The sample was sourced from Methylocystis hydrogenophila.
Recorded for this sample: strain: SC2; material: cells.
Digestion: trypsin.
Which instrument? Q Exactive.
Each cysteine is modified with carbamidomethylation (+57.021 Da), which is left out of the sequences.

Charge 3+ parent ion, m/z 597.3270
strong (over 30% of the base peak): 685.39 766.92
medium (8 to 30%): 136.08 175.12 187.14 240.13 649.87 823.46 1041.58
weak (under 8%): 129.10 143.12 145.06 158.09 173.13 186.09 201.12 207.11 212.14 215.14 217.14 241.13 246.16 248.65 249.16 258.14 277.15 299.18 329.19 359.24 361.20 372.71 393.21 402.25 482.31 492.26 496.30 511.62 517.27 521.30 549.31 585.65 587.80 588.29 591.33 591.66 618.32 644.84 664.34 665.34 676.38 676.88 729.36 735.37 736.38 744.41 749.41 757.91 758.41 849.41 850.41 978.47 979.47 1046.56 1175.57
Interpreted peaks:
- Imm-Y, 136.08
- b2, 145.06
- y1-NH3, 158.09
- int SL-CO, 173.13
- y1, 175.12
- int SL, 201.12
- b3-H2O, 240.13
- y2, 246.16
- y4 2+, 248.65
- int LY-CO, 249.16
- b3, 258.14
- int LY, 277.15
- y5 2+, 299.18
- int ATR, 329.19
- y3, 359.24
- y6 2+, 372.71
- int YATR, 492.26
- y4, 496.30
- y13 3+, 511.62
- y9 2+, 521.30
- y14 3+, 549.31
- y11 2+, 649.87
- y12-H2O 2+, 676.38
- y12-NH3 2+, 676.88
- y12 2+, 685.39
- y6, 744.41
- y13-H2O 2+, 757.91
- y13-NH3 2+, 758.41
- y13 2+, 766.92
- y14 2+, 823.46
- y9, 1041.58
- b10, 1046.56
Suggested sequence: GSLYATRPSLFTHIAR
Posterior probability: 0.99
Bond coverage: 11 of 15
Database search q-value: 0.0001
Order taken from the database: G1-S2, T6-R7, P8-L10